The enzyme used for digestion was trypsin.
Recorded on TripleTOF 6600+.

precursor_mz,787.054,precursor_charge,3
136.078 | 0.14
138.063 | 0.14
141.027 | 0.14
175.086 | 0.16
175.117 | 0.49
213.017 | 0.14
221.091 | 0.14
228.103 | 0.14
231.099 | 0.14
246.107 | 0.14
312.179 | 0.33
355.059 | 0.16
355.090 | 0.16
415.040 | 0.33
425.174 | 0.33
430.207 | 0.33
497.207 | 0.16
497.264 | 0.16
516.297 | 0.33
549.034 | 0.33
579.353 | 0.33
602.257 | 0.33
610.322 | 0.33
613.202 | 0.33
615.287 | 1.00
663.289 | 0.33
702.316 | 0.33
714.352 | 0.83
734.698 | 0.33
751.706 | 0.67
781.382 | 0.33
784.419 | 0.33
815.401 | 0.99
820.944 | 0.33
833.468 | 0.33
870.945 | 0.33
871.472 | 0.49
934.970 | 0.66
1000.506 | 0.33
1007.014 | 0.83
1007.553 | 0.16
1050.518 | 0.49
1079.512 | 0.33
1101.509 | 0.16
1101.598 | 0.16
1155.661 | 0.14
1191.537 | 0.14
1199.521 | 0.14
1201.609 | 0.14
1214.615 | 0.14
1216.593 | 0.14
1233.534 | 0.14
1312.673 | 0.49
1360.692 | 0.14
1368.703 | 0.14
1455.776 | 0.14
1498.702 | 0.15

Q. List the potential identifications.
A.
  ASTSGSQTEAKPITNATVSSEHR, probability 0.99

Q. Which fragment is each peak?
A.
m/z 175.12: y(1)+
m/z 246.11: TSG internal
m/z 312.18: y(2)+
m/z 615.29: y(5)+
m/z 702.32: b(8)-H2O+
m/z 714.35: y(6)+
m/z 781.38: parent-NH3+++
m/z 815.40: y(7)+
m/z 870.95: y(16)++
m/z 934.97: y(17)++
m/z 1007.01: y(19)++
m/z 1050.52: y(20)++
m/z 1101.51: y(10)+
m/z 1214.62: y(11)+

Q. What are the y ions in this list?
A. y1, y2, y5, y6, y7, y10, y11, y16, y17, y19 and y20.